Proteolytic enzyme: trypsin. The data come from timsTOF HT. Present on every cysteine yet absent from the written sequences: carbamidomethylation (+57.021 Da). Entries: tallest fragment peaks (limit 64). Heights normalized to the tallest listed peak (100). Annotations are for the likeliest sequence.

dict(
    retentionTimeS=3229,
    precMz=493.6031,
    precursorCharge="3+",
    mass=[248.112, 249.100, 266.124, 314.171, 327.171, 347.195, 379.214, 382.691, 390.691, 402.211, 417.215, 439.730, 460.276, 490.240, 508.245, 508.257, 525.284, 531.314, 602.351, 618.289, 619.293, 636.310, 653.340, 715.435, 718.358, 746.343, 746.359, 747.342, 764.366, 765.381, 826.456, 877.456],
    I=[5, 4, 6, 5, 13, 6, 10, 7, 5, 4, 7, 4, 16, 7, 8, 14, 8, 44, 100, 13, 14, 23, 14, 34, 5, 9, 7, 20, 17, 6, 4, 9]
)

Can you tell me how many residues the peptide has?
Number of residues: 13.

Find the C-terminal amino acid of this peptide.
Lysine, K.

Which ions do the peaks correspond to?
y3 +EAK (347.20), y4 +L (460.28), y5 +A (531.31), y6 +A (602.35), y7 +L (715.44), b2 +QH (266.12), b3 +L (379.21), b4 +E (508.26), b5 +Q (636.31), b6 +Q (764.37), b6^2 (382.69), b7 +L (877.46), y8-NH3 (826.46), b2-H2O (248.11), b2-NH3 (249.10), b4-H2O (490.24), b5-H2O (618.29), b5-NH3 (619.29), b6-H2O (746.36), b6-NH3 (747.34), internal ALE (314.17)

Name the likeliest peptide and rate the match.
QHLEQQLAALEAK
Confidence in the match: 0.99

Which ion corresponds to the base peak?
What appears at m/z 602.351 is y6, namely the last 6 residues (AALEAK), charge 1+.

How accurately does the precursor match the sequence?
The theoretical m/z is 493.6036, which gives an error of -1.0 ppm.